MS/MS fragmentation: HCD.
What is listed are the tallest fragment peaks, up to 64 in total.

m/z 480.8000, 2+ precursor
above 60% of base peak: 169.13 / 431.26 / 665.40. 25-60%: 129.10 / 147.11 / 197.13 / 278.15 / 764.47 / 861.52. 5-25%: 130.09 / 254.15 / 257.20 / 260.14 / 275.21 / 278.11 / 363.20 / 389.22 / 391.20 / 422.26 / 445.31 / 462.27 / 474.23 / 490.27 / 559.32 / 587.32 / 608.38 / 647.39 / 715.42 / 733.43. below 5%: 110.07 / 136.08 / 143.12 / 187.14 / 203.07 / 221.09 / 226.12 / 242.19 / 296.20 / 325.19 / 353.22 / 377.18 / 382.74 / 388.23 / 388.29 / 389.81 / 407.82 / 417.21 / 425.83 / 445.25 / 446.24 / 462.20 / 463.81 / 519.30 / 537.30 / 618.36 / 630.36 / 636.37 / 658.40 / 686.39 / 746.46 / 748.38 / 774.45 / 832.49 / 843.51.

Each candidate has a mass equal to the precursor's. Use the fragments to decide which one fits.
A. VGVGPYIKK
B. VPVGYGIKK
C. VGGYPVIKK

Option: B; peptide: VPVGYGIKK. Totals of matched b and y ions: 7 for A, 14 for B and 8 for C.

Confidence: high, 90%
Assigned peaks:
129.10 y1-H2O
130.09 y1-NH3
136.08 imm. Y
147.11 y1
169.13 a2
197.13 b2
221.09 internal-GY
242.19 internal-IK
254.15 internal-PVG
257.20 y2-H2O
275.21 y2
278.11 internal-GYG
296.20 b3
353.22 b4
377.18 internal-VGYG
382.74 y7++
388.29 y3
391.20 internal-GYGI
417.21 internal-PVGY
431.26 y8++
445.31 y4
462.27 internal-YGIK
474.23 internal-PVGYG
587.32 internal-PVGYGI
608.38 y5
658.40 a7
665.40 y6
686.39 b7
764.47 y7
861.52 y8